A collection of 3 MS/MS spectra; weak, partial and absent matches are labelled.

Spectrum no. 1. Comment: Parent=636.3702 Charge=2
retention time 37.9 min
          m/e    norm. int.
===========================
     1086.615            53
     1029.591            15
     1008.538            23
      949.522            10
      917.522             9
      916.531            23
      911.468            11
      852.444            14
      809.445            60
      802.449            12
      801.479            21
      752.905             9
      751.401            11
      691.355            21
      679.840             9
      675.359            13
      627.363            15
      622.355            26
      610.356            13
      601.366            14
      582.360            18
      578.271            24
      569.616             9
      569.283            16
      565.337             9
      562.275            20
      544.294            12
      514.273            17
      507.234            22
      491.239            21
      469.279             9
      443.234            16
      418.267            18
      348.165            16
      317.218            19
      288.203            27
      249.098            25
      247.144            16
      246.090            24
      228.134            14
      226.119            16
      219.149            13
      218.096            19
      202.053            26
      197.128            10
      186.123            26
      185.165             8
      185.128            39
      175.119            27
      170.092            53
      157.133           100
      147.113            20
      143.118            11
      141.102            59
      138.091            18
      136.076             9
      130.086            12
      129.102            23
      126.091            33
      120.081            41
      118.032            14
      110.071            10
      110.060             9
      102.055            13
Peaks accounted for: 175.119 y_1, 288.203 y_2, 601.366 y_5, 801.479 y_7, 1029.591 y_9, 1086.615 y_10, 226.119 b_2-NH3, 627.363 prec-H2O^2+, 102.055 immonium E
Ranking:
1. K[Carbamidomethyl]GIDTVLAELR, probability 75%
2. [Carbamidomethyl]-KGIDTVLAELR, probability 15%
Too few site-determining ions to place the modification firmly.
Observed mass: 1270.726 Da

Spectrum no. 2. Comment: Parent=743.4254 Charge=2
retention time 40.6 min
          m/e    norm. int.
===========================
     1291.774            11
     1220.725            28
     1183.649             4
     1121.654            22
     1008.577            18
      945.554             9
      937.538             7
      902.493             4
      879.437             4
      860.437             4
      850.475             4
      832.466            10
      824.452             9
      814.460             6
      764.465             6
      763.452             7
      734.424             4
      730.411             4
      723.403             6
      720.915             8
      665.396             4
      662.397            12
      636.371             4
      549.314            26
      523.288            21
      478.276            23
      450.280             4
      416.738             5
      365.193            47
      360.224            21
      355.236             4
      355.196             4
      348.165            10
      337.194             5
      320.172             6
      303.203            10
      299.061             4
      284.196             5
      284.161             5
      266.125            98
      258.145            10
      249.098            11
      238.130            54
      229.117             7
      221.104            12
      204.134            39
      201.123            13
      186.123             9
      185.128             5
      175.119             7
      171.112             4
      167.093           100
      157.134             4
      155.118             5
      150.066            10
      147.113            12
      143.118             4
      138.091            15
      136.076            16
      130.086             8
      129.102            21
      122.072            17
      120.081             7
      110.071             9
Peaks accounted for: 147.113 y_1, 204.134 y_2, 303.203 y_3, 360.224 y_4, 523.288 y_5, 636.371 y_6, 723.403 y_7, 824.452 y_8, 937.538 y_9, 1008.577 y_10, 1121.654 y_11, 1220.725 y_12, 1291.774 y_13, 266.125 b_2, 365.193 b_3, 478.276 b_4, 549.314 b_5, 662.397 b_6, 763.452 b_7, 850.475 b_8, 1183.649 b_11, 129.102 y_1-H2O, 130.086 y_1-NH3, 186.123 y_2-H2O, 832.466 b_8-H2O, 416.738 b_8-H2O^2+, 945.554 b_9-H2O, 167.093 a_1, 238.130 a_2, 337.194 a_3, 450.280 a_4, 734.424 prec-H2O^2+, 143.118 internal-AV-CO, 157.134 internal-IA-CO, 171.112 internal-AV, 185.128 internal-IA, 201.123 internal-SI, 284.196 internal-AVI, 355.236 internal-AVIA, 110.071 immonium H, 136.076 immonium Y
Ranking:
1. H[Carbamidomethyl]AVIALTSIYGVGK, probability 50%
2. [Carbamidomethyl]-HAVIALTSIYGVGK, probability 35%
Too few site-determining ions to place the modification firmly.
Observed mass: 1484.836 Da

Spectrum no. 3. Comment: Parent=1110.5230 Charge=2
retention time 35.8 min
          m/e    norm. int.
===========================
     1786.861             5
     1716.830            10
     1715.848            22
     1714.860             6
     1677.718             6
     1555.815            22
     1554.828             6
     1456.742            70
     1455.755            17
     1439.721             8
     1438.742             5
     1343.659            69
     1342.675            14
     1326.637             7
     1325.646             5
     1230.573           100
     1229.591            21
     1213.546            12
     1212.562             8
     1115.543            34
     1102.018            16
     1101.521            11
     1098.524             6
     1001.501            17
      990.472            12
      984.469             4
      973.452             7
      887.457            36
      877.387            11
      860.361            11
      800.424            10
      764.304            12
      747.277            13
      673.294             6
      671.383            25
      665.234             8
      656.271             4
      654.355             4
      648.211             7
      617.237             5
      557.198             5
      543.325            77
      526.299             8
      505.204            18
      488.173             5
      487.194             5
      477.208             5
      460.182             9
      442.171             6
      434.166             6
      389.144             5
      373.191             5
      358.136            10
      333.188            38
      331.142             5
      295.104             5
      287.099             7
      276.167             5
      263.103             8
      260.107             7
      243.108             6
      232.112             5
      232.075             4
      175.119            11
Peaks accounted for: 175.119 y_1, 276.167 y_2, 333.188 y_3, 543.325 y_5, 671.383 y_6, 800.424 y_7, 887.457 y_8, 1001.501 y_9, 1115.543 y_10, 1230.573 y_11, 1343.659 y_12, 1456.742 y_13, 1555.815 y_14, 1715.848 y_15, 1786.861 y_16, 263.103 b_2, 434.166 b_4, 505.204 b_5, 665.234 b_6, 764.304 b_7, 877.387 b_8, 990.472 b_9, 1677.718 b_15, 526.299 y_5-NH3, 654.355 y_6-NH3, 984.469 y_9-NH3, 1098.524 y_10-NH3, 1212.562 y_11-H2O, 1213.546 y_11-NH3, 1325.646 y_12-H2O, 1326.637 y_12-NH3, 1438.742 y_13-H2O, 1439.721 y_13-NH3, 487.194 b_5-H2O, 488.173 b_5-NH3, 648.211 b_6-NH3, 747.277 b_7-NH3, 860.361 b_8-NH3, 973.452 b_9-NH3, 477.208 a_5, 1101.521 prec-H2O^2+, 1102.018 prec-NH3^2+, 232.075 internal-AC[Carbamidomethyl], 232.112 internal-C[Carbamidomethyl]V-CO, 243.108 internal-GNA, 260.107 internal-C[Carbamidomethyl]V, 287.099 internal-DGN, 331.142 internal-AC[Carbamidomethyl]V, 358.136 internal-DGNA, 373.191 internal-C[Carbamidomethyl]VI
Ranking:
1. FDGNAC[Carbamidomethyl]VILN[Deamidated]NNSEQPIGTR, probability 50%
2. FDGNAC[Carbamidomethyl]VLLN[Deamidated]NNSEQPIGTR, probability 50%
The I/L forms fit the peaks equally well.
Observed mass: 2219.031 Da

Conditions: Experimental condition: method: data-dependent acquisition. For digestion, trypsin was used. Fragmentation used: HCD.